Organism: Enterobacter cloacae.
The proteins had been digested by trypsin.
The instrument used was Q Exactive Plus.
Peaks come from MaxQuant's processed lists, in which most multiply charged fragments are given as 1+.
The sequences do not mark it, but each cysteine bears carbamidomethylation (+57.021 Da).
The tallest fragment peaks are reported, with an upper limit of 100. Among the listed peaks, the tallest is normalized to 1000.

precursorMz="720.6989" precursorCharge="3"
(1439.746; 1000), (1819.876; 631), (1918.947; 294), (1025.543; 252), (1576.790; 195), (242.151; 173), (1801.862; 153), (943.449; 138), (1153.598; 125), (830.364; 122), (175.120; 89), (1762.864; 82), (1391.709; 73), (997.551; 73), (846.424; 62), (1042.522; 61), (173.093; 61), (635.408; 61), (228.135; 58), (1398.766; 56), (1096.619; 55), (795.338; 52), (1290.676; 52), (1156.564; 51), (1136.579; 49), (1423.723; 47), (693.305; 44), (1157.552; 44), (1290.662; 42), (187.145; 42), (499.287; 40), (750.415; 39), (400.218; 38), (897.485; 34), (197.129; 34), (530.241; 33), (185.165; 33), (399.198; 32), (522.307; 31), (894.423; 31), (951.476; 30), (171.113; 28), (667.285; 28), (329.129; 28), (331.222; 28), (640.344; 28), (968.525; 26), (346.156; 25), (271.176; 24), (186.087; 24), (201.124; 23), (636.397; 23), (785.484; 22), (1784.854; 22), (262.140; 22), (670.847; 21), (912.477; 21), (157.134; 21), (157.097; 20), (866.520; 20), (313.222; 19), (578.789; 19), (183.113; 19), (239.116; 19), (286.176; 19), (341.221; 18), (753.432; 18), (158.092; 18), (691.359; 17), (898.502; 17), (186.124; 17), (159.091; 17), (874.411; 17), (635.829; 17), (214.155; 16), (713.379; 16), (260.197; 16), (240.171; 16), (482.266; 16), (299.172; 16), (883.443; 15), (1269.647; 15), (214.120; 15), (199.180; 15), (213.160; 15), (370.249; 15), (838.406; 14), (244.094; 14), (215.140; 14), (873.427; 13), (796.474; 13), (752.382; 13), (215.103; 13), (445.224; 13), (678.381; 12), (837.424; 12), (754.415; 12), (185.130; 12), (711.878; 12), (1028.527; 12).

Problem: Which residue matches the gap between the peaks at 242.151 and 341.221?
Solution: Gap of 99.070 observed, consistent with residue mass 99.068 for valine (V).

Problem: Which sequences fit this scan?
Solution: AGIVGADGQTHQGAFDLSFLR, 99%

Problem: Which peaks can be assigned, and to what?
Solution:
157.097	internal VG
158.092	y1-NH3
171.113	internal GI
175.120	y1
183.113	internal LS-H2O
185.165	internal IV-CO
186.087	internal GQ
201.124	internal LS
213.160	internal IV
214.155	a3
228.135	internal VGA
239.116	internal TH
242.151	b3
244.094	internal GAD
271.176	y2-NH3
313.222	a4
341.221	b4
522.307	y4
750.415	y6
897.485	y7
968.525	y8
1025.543	y9
1136.579	y10-NH3
1153.598	y10
1290.662	y11
1391.709	y12
1576.790	y14
1762.864	y16
1801.862	y17-H2O
1819.876	y17
1918.947	y18

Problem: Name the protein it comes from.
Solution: 1-deoxy-D-xylulose-5-phosphate synthase (dxs, A0A330GDI4), residues 421 to 441; the same sequence is also encoded elsewhere (other genes: 2).

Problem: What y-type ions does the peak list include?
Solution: y1, y4, y6, y7, y8, y9, y10, y11, y12, y14, y16, y17 and y18.

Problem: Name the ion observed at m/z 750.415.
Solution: It is y6 at m/z 750.415: the last 6 residues (DLSFLR), charge 1+.